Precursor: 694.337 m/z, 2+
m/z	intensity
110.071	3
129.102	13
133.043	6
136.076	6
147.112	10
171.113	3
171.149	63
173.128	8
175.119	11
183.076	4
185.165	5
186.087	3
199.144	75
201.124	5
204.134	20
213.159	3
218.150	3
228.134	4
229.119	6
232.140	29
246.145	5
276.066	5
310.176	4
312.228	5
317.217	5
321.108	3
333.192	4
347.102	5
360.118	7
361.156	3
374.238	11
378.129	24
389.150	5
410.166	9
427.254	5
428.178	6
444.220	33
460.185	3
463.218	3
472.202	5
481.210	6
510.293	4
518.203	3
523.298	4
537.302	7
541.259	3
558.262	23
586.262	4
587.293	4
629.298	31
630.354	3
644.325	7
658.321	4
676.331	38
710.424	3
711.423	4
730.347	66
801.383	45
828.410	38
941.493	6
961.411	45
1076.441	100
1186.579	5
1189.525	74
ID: VVLDC[Carbamidomethyl]ATANPDGR
Conf.: 0.50
Other candidates: VVIDC[Carbamidomethyl]ATANPDGR [0.50]
Leucine and isoleucine cannot be told apart here.
Precursor neutral mass: 1386.659 Da
Peak identities (first sequence): 175.119 = y(1); 232.140 = y(2); 444.220 = y(4); 558.262 = y(5); 629.298 = y(6); 730.347 = y(7); 801.383 = y(8); 961.411 = y(9); 481.210 = y(9) 2+; 1076.441 = y(10); 1189.525 = y(11); 199.144 = b(2); 312.228 = b(3); 427.254 = b(4); 658.321 = b(6); 472.202 = y(9)-H2O 2+; 586.262 = y(11)-H2O 2+; 171.149 = a(2); 185.165 = internal VL-CO; 186.087 = internal AN; 201.124 = internal LD-CO; 213.159 = internal VL; 229.119 = internal LD; 276.066 = internal DC[Carbamidomethyl]; 347.102 = internal DC[Carbamidomethyl]A; 389.150 = internal LDC[Carbamidomethyl]; 460.185 = internal LDC[Carbamidomethyl]A; 133.043 = immonium C(cam)

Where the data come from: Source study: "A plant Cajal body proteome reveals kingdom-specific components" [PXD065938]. The sample derives from Nicotiana benthamiana. Conditions of this sample: material: leaf nuclear fractions and isolated Cajal bodies; extract: fluorescence-activated sorted nuclei and particles, crosslink reversed; method: label-free, Orbitrap Exploris 480, top20 HCD; pooled peak list. The sample was digested using trypsin. These are deconvoluted peaks, so an ion of higher charge, the precursor included, can appear at its 1+ m/z.